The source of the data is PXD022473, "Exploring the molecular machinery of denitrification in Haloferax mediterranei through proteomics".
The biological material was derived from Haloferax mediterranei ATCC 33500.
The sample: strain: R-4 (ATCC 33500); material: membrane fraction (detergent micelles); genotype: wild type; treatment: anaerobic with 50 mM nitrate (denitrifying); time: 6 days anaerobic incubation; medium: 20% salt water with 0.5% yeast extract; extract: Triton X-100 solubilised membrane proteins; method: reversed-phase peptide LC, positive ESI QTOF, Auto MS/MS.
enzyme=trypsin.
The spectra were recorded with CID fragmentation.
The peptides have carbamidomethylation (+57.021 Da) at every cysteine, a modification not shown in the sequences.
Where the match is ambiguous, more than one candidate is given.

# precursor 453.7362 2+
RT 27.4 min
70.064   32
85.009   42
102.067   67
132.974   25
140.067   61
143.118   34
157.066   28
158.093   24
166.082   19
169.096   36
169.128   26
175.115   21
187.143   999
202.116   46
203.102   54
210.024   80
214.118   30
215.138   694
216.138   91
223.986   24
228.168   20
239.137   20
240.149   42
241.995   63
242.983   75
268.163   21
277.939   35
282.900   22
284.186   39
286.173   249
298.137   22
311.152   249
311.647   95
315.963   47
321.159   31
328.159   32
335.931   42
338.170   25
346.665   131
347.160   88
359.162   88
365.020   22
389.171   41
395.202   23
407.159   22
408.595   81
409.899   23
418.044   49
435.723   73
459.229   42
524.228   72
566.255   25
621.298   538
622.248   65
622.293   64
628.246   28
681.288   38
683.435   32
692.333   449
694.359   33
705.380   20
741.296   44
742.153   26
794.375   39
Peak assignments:
- y3, 395.202
- y5, 621.298
- y5²⁺, 311.152
- y6, 692.333
- b2, 215.138
- b3, 286.173
- y1-NH3, 158.093
- b3-H2O, 268.163
- a2, 187.143
- internal-AP, 169.096
- internal-APE, 298.137
- immonium P, 70.064
Possible peptides: {"TLAPEGYR": 0.75, "other": 0.25}